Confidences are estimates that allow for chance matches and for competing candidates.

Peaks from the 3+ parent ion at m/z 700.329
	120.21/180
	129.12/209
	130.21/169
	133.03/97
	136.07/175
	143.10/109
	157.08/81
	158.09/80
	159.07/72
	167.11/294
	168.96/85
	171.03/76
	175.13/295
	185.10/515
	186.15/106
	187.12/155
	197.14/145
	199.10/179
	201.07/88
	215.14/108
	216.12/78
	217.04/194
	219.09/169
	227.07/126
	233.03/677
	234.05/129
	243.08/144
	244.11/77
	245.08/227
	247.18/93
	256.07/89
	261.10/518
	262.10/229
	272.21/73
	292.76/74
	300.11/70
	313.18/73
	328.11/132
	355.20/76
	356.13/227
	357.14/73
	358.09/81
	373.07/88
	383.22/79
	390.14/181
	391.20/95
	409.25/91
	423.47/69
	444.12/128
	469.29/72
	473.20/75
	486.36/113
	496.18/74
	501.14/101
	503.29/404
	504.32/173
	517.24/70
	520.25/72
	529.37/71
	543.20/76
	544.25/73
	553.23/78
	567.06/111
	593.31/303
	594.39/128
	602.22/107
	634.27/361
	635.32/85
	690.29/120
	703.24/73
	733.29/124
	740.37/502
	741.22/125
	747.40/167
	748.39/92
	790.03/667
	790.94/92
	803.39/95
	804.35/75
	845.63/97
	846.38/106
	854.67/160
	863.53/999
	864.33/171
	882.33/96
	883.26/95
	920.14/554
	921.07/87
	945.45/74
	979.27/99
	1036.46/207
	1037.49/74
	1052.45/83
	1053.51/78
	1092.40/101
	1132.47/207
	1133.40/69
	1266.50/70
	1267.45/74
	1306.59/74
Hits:
1. EMIFVGRDDC[Carbamidomethyl]ELMLQSR [99%]
Molecular formula: C87H143N25O29S3 | Calculated monoisotopic mass: 2097.9646 Da | Cleavages seen: 12 of 16 | Protein: Centrosomal protein 170 (Cep170, A0A0G2K315) | Residues: 21-37 | Taxon: Rattus norvegicus
Ion assignments:
* 175.13 = y1+ +R
* 262.10 = y2+ +S
* 390.14 = y3+ +Q
* 503.29 = y4+ +L
* 634.27 = y5+ +M
* 747.40 = y6+ +L
* 1036.46 = y8+ +C[Carbamidomethyl]E
* 1266.50 = y10+ +DD
* 740.37 = y12++ +GR
* 790.03 = y13++ +V
* 863.53 = y14++ +F
* 920.14 = y15++ +I
* 261.10 = b2+ +EM
* 733.29 = b12++
* 157.08 = y1-H2O+
* 245.08 = y2-NH3+
* 243.08 = b2-H2O+
* 356.13 = b3-H2O+
* 846.38 = b14-H2O++
* 233.03 = a2+
* 357.14 = b3-H2O+ M+1
* 504.32 = y4+ M+1
* 635.32 = y5+ M+1
* 748.39 = y6+ M+1
* 1037.49 = y8+ M+1

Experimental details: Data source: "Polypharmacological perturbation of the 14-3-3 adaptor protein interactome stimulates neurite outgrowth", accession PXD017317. Sample origin: Rattus norvegicus. Experimental condition: material: cortical neuron lysate; time: 7 days in vitro; extract: GST-14-3-3 epsilon pull-down. The proteins had been digested by trypsin. MS/MS acquired on Orbitrap Fusion. Fragment masses are of low resolution, good to about 0.5 m/z.